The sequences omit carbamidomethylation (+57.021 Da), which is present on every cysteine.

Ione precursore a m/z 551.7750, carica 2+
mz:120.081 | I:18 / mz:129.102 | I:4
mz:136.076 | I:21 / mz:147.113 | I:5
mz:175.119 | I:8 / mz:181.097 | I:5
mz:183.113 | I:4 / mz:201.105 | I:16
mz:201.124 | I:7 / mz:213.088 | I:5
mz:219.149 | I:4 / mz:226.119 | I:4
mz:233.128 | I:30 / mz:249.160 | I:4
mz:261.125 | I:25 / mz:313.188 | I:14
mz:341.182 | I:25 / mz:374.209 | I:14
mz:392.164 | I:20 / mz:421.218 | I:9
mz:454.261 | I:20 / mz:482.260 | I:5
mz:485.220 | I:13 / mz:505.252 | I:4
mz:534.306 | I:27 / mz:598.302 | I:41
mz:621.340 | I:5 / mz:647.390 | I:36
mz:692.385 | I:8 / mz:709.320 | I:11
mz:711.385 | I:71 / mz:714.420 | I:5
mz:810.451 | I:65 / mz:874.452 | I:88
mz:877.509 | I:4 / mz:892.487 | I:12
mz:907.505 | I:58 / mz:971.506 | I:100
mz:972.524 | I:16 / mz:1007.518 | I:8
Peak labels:
| m/z | ion |
|---|---|
| 136.08 | imm. Y |
| 175.12 | y1 |
| 201.11 | a2 |
| 233.13 | internal PY-CO |
| 261.13 | internal PY |
| 374.21 | internal PYL |
| 392.16 | b3 |
| 421.22 | y3-CH4SO |
| 485.22 | y3 |
| 505.25 | b4 |
| 534.31 | y4-CH4SO |
| 598.30 | y4 |
| 647.39 | y5-CH4SO |
| 711.39 | y5 |
| 810.45 | y6-CH4SO |
| 874.45 | y6 |
| 907.51 | y7-CH4SO |
| 971.51 | y7 |
Sequence: MPYLLM(ox)YR
Confidence: confident, 99%
Chemical formula: C51H79N11O12S2
Calculated monoisotopic mass: 1101.5351 Da
Precursor error: +0.3 ppm
Matched intensity: 77%
Neutral mass: 1101.535 Da
Order taken from the database: M6-Y7

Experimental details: Organisms in this study: Spodoptera frugiperda and Trichoplusia ni. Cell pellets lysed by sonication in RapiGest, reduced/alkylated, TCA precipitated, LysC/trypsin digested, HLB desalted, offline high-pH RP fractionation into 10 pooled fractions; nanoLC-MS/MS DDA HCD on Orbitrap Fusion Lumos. Sample conditions: strain: High Five; material: cells; extract: tryptic peptides, high pH reversed-phase prefractionated; method: MaxQuant Andromeda peak list, HCD FTMS. Protease used: trypsin. Fragment m/z values are singly charged equivalents where a charge could be assigned, and as recorded otherwise.